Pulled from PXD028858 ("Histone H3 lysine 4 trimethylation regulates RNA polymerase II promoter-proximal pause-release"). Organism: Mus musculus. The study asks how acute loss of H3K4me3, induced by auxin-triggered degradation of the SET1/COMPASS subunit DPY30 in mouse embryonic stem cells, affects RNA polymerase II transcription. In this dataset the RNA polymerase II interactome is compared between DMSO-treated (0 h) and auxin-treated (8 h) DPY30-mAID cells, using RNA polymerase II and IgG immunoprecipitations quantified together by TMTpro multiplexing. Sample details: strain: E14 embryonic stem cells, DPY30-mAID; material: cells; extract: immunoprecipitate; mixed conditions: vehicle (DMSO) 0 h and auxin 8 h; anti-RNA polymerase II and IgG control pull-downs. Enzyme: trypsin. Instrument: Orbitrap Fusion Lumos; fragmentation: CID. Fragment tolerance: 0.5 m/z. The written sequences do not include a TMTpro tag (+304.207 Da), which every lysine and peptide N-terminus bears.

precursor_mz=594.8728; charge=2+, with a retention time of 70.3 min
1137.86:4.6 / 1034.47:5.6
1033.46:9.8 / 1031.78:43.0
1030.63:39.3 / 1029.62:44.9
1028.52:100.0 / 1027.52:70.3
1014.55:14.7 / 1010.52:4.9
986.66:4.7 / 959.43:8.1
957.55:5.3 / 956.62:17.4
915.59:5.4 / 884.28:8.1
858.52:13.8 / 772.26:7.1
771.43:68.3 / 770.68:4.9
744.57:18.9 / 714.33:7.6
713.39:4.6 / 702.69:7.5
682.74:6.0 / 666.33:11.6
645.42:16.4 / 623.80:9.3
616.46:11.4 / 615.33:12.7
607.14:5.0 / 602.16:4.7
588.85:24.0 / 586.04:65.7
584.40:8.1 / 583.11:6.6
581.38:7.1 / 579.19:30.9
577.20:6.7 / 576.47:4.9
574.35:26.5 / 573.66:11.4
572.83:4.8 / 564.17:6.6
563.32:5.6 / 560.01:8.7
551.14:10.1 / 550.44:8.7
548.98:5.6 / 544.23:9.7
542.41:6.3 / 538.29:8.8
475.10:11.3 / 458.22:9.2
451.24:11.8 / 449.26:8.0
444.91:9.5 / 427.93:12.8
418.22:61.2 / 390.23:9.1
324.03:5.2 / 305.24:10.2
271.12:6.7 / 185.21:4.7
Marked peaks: y5 544.23 | y6 +A 615.33 | y7 +V 714.33 | y8 +G 771.43 | b1 +I 418.22 | b3 +GV 574.35 | b4 +A 645.42 | b5 +V 744.57 | b6 +N 858.52 | b7 +G 915.59 | b8 +V 1014.55 | a1 390.23 | a8 986.66 | precursor-H2O²⁺ 586.04 | y8 iso1 772.26
Potential peptides: {"IGVAVNGVR": "99%"}
Modified residues: only the fixed ones | Intensity explained: 33% | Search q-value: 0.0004 | Protein: Transcription elongation factor A protein 3 (Tcea3, P23881) | Protein positions: 48-56 | Protein's organism: Mus musculus | Measured neutral mass: 1187.731 Da